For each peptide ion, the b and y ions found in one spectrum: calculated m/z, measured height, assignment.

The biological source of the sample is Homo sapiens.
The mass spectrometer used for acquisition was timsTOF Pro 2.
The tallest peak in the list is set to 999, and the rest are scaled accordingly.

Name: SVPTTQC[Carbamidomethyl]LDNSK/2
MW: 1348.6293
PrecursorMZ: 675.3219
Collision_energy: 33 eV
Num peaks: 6
576.299 887 y5
736.329 710 y6
965.436 607 y8
1002.456 625 b9
1066.483 868 y9
1163.536 999 y10

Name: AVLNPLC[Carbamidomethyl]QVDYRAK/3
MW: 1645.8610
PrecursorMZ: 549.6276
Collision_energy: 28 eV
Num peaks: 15
284.197 252 b3
374.251 155 y3
398.240 203 b4
520.253 308 y8++
537.314 153 y4
576.795 336 y9++
625.322 999 y10++
652.341 188 y5
682.343 475 y11++
738.885 216 y12++
751.410 107 y6
788.419 150 y13++
879.468 330 y7
1039.499 188 y8
1249.636 244 y10

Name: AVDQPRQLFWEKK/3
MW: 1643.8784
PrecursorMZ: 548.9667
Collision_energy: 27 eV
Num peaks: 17
275.208 197 y2
286.140 304 b3
404.250 556 y3
414.198 275 b4
528.285 210 b9++
567.825 495 y8++
590.330 320 y4
616.351 572 y9++
621.325 262 b10++
680.380 385 y10++
737.398 359 y5
737.894 999 y11++
787.428 763 y12++
795.411 110 b7
850.482 320 y6
908.495 294 b8
1055.563 81 b9

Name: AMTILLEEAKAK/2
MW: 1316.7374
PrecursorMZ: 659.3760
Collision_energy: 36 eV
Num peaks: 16
218.150 275 y2
304.133 383 b3
346.245 290 y3
417.217 315 b4
417.282 270 y4
530.301 179 b5
546.325 353 y5
643.385 161 b6
675.367 522 y6
788.451 613 y7
901.470 209 b8
901.535 999 y8
1014.619 389 y9
1115.667 421 y10
1171.639 58 b11
1246.708 91 y11

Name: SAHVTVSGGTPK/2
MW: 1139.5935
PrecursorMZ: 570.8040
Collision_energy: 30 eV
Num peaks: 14
244.166 701 y2
296.135 780 b3
395.204 631 b4
459.256 981 y5
496.251 806 b5
546.288 526 y6
595.320 754 b6
645.357 377 y7
682.352 579 b7
739.373 806 b8
746.404 841 y8
796.395 999 b9
845.473 727 y9
897.442 508 b10

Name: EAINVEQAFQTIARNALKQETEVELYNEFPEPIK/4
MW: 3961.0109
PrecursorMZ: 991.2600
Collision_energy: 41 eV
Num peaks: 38
314.171 283 b3
357.250 573 y3
365.710 716 y6++
428.214 298 b4
486.292 400 y4
487.253 191 y8++
527.282 437 b5
568.785 654 y9++
583.345 984 y5
625.327 536 y10++
656.325 466 b6
689.848 466 y11++
730.413 999 y6
739.382 441 y12++
784.384 70 b7
786.412 367 b14++
855.421 334 b8
859.456 757 y7
878.952 345 b16++
935.495 242 b17++
973.499 668 y8
1002.489 169 b9
1047.026 316 y17++
1103.568 562 y18++
1128.093 312 b20++
1136.562 881 y9
1178.616 264 b21++
1243.138 268 b22++
1249.646 48 y10
1292.672 257 b23++
1357.193 198 b24++
1378.689 77 y11
1413.735 198 b25++
1415.717 419 b13
1477.757 114 y12
1495.267 132 b26++
1606.800 371 y13
1690.344 73 b29++

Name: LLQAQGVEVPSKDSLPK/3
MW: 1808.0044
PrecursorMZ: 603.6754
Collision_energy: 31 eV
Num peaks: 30
227.175 203 b2
244.166 136 y2
355.234 262 b3
357.250 158 y3
426.271 83 b4
436.248 159 y8++
444.282 158 y4
485.782 206 y9++
550.303 271 y10++
554.330 127 b5
559.309 180 y5
599.838 205 y11++
611.351 114 b6
628.348 494 y12++
683.372 185 b13++
692.378 406 y13++
710.420 185 b7
727.896 999 y14++
774.436 102 y7
783.430 129 b15++
791.925 575 y15++
839.462 123 b8
848.467 190 y16++
871.488 740 y8
938.531 112 b9
970.557 100 y9
1099.599 67 y10
1198.668 152 y11
1255.689 62 y12
1383.748 45 y13